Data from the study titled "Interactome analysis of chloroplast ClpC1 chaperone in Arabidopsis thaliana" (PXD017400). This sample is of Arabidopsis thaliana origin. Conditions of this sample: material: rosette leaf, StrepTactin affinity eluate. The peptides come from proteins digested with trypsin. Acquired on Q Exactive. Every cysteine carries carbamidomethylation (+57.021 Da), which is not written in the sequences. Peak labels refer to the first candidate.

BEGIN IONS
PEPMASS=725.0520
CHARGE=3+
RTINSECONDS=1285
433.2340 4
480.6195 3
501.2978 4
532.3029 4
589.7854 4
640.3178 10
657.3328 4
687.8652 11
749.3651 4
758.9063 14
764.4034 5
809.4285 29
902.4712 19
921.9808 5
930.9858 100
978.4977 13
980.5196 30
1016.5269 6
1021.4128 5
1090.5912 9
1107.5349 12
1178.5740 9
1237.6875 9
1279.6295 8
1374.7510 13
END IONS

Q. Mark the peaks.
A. {"y4": 433.2340, "y5": 532.3029, "b7": 657.3328, "y12^2+": 687.8652, "y14^2+": 758.9063, "y15^2+": 809.4285, "y16^2+": 902.4712, "y17-H2O^2+": 921.9808, "y17^2+": 930.9858, "y18^2+": 980.5196, "y10": 1090.5912, "y11": 1237.6875, "y12": 1374.7510}

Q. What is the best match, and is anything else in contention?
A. AAAVGWTAAHFTTEKVVQGTK
Reliability: confident
Other contenders: none close
Likely interfering peptide: GLTAEDVNEAFRK (2+), giving y6 764.4034, y8 978.4977, y9 1107.5349, y10 1178.5740, y11 1279.6295